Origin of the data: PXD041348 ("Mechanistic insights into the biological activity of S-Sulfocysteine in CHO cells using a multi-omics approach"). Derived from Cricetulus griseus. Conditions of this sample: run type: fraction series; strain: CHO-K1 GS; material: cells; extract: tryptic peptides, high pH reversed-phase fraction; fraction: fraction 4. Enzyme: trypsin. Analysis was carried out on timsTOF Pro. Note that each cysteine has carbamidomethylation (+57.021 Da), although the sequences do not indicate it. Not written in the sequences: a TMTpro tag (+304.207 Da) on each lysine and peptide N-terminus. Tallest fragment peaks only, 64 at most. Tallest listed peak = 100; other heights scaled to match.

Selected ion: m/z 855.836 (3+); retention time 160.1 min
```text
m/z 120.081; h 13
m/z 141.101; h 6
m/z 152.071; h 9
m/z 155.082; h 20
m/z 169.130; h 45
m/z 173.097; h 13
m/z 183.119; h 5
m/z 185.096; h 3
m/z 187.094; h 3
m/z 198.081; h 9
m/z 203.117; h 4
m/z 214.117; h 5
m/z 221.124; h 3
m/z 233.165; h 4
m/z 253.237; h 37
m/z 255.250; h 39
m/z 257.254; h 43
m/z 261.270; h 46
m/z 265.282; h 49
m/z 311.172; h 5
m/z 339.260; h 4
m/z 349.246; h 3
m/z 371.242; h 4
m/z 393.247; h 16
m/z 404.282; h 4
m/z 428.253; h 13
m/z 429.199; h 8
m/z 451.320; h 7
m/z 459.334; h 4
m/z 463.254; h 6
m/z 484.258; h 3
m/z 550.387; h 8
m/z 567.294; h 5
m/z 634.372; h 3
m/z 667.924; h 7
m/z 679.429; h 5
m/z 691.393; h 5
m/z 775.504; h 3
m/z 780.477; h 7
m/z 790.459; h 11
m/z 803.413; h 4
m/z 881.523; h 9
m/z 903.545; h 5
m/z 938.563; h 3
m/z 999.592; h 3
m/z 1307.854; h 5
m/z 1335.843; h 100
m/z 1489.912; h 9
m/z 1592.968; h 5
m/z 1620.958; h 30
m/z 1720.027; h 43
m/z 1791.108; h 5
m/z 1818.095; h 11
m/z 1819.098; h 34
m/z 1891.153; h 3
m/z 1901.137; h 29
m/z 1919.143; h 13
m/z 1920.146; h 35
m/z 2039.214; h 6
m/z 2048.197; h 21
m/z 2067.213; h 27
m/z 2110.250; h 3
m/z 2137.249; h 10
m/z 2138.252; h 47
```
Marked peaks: y4 at 428.253, b1 +V at 404.282, b3 +ET at 634.372, b4 +G at 691.393, b5 +V at 790.459, b6 +L at 903.545, b7 +K at 1335.843, b9 +PG at 1489.912, b10 +M at 1620.958, b11 +V at 1720.027, b12 +V at 1819.098, b13 +T at 1920.146, b14 +F at 2067.213, b15 +A at 2138.252, y2-H2O at 214.117, a7 at 1307.854, a10 at 1592.968, a12 at 1791.108, a14 at 2039.214, a15 at 2110.250, int PVN at 311.172, int PGMVV at 484.258, imm(F) at 120.081
Top candidate: VETGVLKPGMVVTFAPVNV
Confidence: high, 99%
Elemental formula: C106[13C]14H199N23[15N]4O31S | Matched intensity: 44% | Bonds covered: 13 of 18 | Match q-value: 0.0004 | Specificity: one end was not made by the enzyme | Residues whose order the peaks leave open: E2-T3, P8-G9, P16-V19